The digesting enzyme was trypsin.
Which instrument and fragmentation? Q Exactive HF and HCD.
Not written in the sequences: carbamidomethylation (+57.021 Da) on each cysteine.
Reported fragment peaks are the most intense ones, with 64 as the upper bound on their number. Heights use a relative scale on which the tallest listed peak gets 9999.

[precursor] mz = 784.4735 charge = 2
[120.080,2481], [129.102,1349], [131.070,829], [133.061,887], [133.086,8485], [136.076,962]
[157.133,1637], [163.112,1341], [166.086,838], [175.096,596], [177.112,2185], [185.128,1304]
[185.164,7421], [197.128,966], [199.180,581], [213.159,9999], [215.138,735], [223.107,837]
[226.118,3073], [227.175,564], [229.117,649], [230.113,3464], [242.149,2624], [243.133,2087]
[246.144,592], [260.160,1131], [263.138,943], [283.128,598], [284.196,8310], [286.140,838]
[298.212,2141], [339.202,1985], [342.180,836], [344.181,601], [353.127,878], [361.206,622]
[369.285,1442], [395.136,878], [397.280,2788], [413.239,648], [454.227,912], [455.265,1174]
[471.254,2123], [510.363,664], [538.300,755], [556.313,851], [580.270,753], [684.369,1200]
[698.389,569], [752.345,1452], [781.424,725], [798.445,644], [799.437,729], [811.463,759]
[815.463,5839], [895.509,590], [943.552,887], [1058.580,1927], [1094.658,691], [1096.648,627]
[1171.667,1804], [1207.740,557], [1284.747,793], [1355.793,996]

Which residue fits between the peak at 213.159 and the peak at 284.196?
The observed gap, 71.037, agrees with the residue mass of alanine (A), 71.037.

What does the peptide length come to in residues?
14 residues.

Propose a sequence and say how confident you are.
VLALLDKPPFLTQL
How sure: 0.99

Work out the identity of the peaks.
260.160 y2; 361.206 y3; 815.463 y7; 943.552 y8; 1058.580 y9; 1171.667 y10; 1284.747 y11; 1355.793 y12; 213.159 b2; 284.196 b3; 397.280 b4; 510.363 b5; 1094.658 b10; 1207.740 b11; 242.149 y2-H2O; 243.133 y2-NH3; 344.181 y3-NH3; 185.164 a2; 369.285 a4; 157.133 internal-LA-CO; 185.128 internal-LA; 197.128 internal-LT-H2O; 199.180 internal-LL-CO; 215.138 internal-LT; 227.175 internal-LL; 229.117 internal-LD; 230.113 internal-TQ; 298.212 internal-LAL; 342.180 internal-PPF; 413.239 internal-ALLD; 455.265 internal-PPFL; 556.313 internal-PPFLT; 684.369 internal-PPFLTQ; 120.080 imm. F

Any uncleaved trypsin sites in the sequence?
No.

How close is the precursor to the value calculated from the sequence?
Since the calculated m/z is 784.4765, the error works out to -3.9 ppm.

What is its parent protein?
Protein kinase C alpha type (PRKCA, P17252), residues 390 to 403.

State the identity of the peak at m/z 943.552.
m/z 943.552 represents y8, namely the last 8 residues (KPPFLTQL), charge 1+.